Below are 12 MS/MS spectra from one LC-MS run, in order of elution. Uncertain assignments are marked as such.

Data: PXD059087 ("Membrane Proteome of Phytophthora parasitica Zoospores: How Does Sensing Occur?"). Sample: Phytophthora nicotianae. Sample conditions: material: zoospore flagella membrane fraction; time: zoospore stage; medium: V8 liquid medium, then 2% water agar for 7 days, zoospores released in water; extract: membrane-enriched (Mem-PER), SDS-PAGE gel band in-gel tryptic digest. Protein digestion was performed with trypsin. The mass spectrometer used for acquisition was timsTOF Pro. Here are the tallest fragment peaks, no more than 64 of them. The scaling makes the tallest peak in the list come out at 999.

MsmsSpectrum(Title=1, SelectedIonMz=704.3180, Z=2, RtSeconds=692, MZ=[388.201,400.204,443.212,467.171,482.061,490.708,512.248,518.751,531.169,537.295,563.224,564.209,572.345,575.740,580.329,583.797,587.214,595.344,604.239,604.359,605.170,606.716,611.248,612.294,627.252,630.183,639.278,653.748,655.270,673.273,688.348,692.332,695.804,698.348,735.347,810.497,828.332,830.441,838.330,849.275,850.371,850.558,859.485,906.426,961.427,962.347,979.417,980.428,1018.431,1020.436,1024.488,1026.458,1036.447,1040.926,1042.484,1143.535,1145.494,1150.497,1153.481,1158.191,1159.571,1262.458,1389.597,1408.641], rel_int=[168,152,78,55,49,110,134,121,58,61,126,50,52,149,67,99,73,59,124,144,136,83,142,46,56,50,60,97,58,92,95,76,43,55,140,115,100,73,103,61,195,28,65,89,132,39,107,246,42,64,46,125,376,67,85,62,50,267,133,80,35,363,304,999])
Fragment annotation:
735.347  y6
850.371  y7 +D
979.417  y8 +Q[Deamidated]
1036.447  y9 +G
1150.497  y10 +N
575.740  y10 2+
673.273  b7
1018.431  y9-H2O
655.270  b7-H2O
695.804  prec-NH3 2+
Interpretation: GSINGQ[Deamidated]DGC[Carbamidomethyl]TLER (85%)
Modifications: deamidation on Q6 and carbamidomethylation on C9
Theoretical neutral mass: 1406.6096 Da

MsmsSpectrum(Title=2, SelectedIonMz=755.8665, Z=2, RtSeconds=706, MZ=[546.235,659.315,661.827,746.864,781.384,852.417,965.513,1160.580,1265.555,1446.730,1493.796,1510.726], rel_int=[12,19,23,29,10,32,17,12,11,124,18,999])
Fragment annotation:
781.384  y7
852.417  y8 +A
965.513  y9 +I
661.827  y12 2+ +YGH
546.235  b5
659.315  b6 +I
1265.555  b12
746.864  prec-H2O 2+
1510.726  prec
Interpretation: STYGHIATM[Oxidation]AESVK (90%)
Modifications: oxidation on M9
Theoretical neutral mass: 1509.7133 Da

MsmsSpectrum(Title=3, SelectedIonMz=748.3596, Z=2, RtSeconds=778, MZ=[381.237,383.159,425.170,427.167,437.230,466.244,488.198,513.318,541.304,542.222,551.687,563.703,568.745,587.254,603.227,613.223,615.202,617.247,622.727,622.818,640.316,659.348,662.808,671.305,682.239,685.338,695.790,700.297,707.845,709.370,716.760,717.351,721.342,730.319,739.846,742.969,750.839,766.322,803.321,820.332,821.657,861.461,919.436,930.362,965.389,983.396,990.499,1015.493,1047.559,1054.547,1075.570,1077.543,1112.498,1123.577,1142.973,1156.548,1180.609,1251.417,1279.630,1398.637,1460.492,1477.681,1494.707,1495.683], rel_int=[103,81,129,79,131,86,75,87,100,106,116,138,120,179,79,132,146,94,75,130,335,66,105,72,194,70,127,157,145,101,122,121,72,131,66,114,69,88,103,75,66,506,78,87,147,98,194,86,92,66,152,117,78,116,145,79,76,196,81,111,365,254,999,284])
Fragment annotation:
513.318  y4
861.461  y7 +NAY
990.499  y8 +E
1077.543  y9 +S
1279.630  y11 +TT
640.316  y11 2+
820.332  b8
983.396  b9 +Y
659.348  y5-NH3
488.198  b5-H2O
617.247  b6-H2O
965.389  b9-H2O
739.846  prec-NH3 2+
Interpretation: ESTTSENAYQPIR (99%)
Modifications: none
Theoretical neutral mass: 1494.6951 Da

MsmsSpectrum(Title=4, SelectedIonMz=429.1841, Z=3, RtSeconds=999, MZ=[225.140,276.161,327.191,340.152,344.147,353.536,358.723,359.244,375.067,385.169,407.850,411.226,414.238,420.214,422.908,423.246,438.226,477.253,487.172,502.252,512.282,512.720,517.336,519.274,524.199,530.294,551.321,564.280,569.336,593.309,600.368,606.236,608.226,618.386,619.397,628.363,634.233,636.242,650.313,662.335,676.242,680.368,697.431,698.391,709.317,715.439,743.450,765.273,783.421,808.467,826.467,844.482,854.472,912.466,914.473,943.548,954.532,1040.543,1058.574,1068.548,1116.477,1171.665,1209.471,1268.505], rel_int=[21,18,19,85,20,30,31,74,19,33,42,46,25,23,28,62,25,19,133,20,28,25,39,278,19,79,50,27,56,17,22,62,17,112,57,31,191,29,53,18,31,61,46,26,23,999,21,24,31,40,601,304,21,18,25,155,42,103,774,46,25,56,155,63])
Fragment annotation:
359.244  y3 +ALR
519.274  y4 +C[Carbamidomethyl]
650.313  y5 +M
634.233  b5
765.273  b6 +M
502.252  y4-NH3
606.236  a5
Interpretation: SHDM[Oxidation]FMC[Carbamidomethyl]ALR with an M+2 precursor (35%)

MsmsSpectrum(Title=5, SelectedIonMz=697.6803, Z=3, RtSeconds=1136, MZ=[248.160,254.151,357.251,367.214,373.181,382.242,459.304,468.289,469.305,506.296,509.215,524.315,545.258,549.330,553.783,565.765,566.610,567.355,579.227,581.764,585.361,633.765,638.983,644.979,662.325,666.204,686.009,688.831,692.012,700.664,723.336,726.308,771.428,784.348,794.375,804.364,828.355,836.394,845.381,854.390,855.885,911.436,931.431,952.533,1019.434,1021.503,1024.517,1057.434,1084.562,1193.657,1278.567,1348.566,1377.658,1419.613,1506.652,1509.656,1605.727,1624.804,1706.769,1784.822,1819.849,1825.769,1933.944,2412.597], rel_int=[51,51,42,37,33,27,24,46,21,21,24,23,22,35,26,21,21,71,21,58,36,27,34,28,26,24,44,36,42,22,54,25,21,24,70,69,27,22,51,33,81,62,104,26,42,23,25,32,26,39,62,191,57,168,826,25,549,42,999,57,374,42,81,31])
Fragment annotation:
248.160  y2 +TK
581.764  y11 2+
1348.566  y13 +AD
1419.613  y14 +A
1506.652  y15 +S
1605.727  y16 +V
1706.769  y17 +T
1819.849  y18 +L
644.979  y19 3+ +L
585.361  b6
845.381  y17-NH3 2+
254.151  b3-H2O
468.289  b5-H2O
567.355  b6-H2O
Interpretation: GTLLTVSAADGSTHAC[Carbamidomethyl]VSDTK (90%)
Modifications: carbamidomethylation on C16
Theoretical neutral mass: 2089.9950 Da

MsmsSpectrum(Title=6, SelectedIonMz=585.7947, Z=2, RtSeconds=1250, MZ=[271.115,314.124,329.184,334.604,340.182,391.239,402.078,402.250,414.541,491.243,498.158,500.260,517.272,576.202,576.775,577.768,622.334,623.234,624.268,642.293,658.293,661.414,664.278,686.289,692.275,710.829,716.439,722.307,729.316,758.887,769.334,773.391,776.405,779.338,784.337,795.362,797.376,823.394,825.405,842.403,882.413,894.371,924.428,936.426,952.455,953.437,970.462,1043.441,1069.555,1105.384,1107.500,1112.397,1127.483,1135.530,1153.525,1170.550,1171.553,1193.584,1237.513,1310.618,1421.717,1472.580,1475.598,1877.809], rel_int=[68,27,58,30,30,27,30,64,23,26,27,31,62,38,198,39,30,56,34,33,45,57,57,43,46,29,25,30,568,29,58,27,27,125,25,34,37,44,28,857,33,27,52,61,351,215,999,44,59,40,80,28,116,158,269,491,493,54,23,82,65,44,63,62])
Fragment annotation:
402.250  y4
517.272  y5 +D
729.316  y7 +N[Ammonia-loss]D
842.403  y8 +I
970.462  y9 +Q
329.184  b3 +SIQ
769.334  b7
952.455  y9-H2O
953.437  y9-NH3
576.775  prec-H2O 2+
Interpretation: SIQIN[Ammonia-loss]DDAVGR (70%)

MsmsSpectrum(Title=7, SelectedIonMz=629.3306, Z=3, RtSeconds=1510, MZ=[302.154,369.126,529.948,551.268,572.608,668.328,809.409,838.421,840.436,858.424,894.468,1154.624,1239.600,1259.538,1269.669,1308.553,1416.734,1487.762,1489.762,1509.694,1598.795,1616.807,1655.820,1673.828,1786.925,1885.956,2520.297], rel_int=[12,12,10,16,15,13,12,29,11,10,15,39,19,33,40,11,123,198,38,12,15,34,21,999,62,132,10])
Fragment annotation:
1154.624  y11
1269.669  y12 +D
1416.734  y13 +F
1487.762  y14 +A
1616.807  y15 +E
1673.828  y16 +G
1786.925  y17 +I
1598.795  y15-H2O
1655.820  y16-H2O
840.436  b16-H2O 2+
Interpretation: VIGEAFDGDSLRPSRPVA (90%)
Modifications: none
Theoretical neutral mass: 1884.9694 Da

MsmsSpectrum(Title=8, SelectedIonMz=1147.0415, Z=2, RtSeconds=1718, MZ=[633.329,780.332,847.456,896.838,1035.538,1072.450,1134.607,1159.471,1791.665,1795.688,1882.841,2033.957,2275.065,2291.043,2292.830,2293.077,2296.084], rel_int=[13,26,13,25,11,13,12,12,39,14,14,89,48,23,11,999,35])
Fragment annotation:
780.332  y7
1159.471  y10 +SYE
2033.957  y18
633.329  b6
847.456  b8 +LT
1035.538  b10 +ST
1134.607  b11 +V
2293.077  prec
Interpretation: GTTPLYLTSTVSYESNANSC[Carbamidomethyl]K (90%)
Modifications: carbamidomethylation on C20
Theoretical neutral mass: 2292.0580 Da

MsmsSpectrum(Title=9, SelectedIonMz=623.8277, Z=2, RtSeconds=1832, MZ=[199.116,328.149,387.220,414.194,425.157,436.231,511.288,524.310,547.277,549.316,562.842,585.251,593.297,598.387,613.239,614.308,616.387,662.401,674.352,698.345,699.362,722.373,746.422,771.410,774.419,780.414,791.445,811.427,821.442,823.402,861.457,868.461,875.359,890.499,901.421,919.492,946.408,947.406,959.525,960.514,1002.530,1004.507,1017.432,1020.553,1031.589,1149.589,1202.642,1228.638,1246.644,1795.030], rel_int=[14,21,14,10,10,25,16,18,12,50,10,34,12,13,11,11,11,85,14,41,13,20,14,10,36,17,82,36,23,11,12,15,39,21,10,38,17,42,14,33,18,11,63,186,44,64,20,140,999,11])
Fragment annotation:
436.231  y4
549.316  y5 +I
662.401  y6 +L
791.445  y7 +E
919.492  y8 +Q
1020.553  y9 +T
1149.589  y10 +E
328.149  b3 +PET
585.251  b5 +QE
698.345  b6 +L
811.427  b7 +I
774.419  y7-NH3
387.220  y7-H2O 2+
1002.530  y9-H2O
1246.644  prec
Interpretation: PETQELIFGGR (99%)
Modifications: none
Theoretical neutral mass: 1245.6354 Da

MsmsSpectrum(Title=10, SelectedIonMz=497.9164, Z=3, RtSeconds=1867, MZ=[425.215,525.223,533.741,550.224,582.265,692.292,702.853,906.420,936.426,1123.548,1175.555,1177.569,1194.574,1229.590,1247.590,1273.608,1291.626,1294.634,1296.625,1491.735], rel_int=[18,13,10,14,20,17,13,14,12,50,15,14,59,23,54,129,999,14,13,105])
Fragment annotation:
1123.548  y10
1194.574  y11 +A
1291.626  y12 +P
702.853  y13 2+ +L
692.292  b7
1273.608  y12-H2O
1491.735  prec
Interpretation: SLPAVADLVTENPK with a calcium ion in place of two protons (+37.947 Da) (unlocalised) (40%)

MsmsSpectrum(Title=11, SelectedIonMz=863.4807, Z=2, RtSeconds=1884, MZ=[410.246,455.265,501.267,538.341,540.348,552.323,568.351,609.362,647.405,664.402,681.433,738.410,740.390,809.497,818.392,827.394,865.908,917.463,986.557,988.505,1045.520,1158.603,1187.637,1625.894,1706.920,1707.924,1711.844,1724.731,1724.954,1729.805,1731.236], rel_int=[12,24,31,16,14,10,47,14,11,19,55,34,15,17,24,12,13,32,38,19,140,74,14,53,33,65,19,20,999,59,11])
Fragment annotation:
501.267  y4
818.392  y7 +DTT
917.463  y8 +V
988.505  y9 +A
1045.520  y10 +G
1158.603  y11 +I
455.265  b4
568.351  b5 +L
681.433  b6 +I
809.497  b8 +GA
664.402  b6-NH3
Interpretation: QVNLLIGAVDTTPEQK (90%)
Modifications: none
Theoretical neutral mass: 1724.9309 Da

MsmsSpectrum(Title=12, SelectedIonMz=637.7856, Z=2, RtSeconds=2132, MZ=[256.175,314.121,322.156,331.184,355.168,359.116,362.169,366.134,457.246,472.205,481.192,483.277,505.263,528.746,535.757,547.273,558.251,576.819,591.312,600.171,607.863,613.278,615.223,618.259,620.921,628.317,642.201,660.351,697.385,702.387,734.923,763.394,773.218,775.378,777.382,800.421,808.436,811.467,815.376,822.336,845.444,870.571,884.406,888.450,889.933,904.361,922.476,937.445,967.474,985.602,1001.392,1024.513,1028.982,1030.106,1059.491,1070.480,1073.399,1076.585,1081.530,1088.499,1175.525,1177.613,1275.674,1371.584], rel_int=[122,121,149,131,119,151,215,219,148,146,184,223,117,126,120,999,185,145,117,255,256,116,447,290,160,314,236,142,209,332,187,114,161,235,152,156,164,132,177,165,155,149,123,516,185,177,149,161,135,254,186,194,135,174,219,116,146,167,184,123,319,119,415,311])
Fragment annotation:
322.156  y2 +M[Oxidation]R
547.273  y4 +PQ
660.351  y5 +I
775.378  y6 +D
888.450  y7 +L
615.223  b5
359.116  a3
Interpretation: C[Pyro-carbamidomethyl]GWLDIPQM[Oxidation]R (65%)